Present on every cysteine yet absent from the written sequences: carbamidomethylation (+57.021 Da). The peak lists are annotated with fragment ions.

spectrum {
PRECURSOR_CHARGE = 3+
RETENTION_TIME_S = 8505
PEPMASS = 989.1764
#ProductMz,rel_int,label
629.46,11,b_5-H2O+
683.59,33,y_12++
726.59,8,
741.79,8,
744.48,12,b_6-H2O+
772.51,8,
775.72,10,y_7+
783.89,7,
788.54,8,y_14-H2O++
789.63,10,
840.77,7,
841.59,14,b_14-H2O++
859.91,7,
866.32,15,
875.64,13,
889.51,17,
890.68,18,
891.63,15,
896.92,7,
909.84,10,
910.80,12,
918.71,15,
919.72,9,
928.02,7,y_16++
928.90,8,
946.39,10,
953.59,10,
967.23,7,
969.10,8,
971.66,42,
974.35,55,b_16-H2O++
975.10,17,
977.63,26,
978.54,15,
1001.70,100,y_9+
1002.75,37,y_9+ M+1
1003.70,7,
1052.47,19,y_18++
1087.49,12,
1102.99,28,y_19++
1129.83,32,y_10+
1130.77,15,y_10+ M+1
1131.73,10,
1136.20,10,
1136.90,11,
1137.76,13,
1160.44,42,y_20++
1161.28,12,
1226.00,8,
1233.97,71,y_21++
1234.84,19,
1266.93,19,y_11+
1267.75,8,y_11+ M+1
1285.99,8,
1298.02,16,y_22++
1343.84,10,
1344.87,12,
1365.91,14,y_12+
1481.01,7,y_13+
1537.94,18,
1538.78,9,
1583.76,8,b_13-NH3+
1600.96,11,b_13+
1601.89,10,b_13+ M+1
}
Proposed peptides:
1. ELEKFDTFTNFLDVHQPELAIVFGR - 0.99
PTMs: none
Chemical formula: C138H205N33O40
Error: +1.8 ppm
Share of listed intensity explained: 55%
Cleavages seen: 12 of 24
Source protein: DEAD-box ATP-dependent RNA helicase CshA (cshA, Q99SH6)
Protein positions: 224-248
Residues the ladder does not order: E1-E3, F8-T9, N10-L12, P17-E18, L19-R25

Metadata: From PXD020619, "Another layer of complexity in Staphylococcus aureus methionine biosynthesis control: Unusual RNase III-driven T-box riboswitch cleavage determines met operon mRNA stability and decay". The sample comes from Staphylococcus aureus subsp. aureus str. Newman. Digested with trypsin. Peptide fragmentation: CID. Fragments were measured at unit resolution, so match them within 0.5 m/z.